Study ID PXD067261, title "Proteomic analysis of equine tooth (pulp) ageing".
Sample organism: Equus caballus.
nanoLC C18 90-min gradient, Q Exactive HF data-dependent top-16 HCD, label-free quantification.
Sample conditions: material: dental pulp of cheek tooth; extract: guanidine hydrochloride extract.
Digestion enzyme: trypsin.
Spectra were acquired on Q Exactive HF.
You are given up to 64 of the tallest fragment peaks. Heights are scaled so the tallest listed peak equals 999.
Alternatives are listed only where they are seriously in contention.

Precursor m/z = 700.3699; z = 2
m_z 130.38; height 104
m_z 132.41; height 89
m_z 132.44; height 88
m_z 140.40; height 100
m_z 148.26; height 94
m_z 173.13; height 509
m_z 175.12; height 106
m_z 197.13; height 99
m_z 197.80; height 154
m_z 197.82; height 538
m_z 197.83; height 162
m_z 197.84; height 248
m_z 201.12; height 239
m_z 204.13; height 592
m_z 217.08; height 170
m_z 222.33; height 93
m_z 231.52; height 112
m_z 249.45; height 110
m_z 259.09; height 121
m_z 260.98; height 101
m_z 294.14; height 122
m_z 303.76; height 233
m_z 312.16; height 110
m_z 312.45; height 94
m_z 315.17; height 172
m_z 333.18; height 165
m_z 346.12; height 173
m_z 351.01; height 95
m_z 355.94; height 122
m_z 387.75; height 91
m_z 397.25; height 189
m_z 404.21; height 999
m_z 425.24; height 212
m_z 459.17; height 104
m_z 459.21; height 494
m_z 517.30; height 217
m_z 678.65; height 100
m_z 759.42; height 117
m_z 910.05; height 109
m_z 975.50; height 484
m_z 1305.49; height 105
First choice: (pyro)-QSIISEELIAEGK, probability 99%
Modified residues: cyclisation to pyroglutamate on the N-terminus; Molecular formula: C61H102N14O23; Matched intensity: 49%; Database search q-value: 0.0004; From protein: ADP-sugar pyrophosphatase (NUDT5, A0A9L0R751); Location: 15-27; Taxon: Equus caballus; Precursor neutral mass: 1398.725 Da
Explained peaks: y2 at 204.13; b3-H2O at 294.14; b3 at 312.16; y3-H2O at 315.17; y3 at 333.18; internal-SEE at 346.12; a4 at 397.25; y4 at 404.21; b4 at 425.24; internal-ISEE at 459.21; y5 at 517.30; y7 at 759.42; y9 at 975.50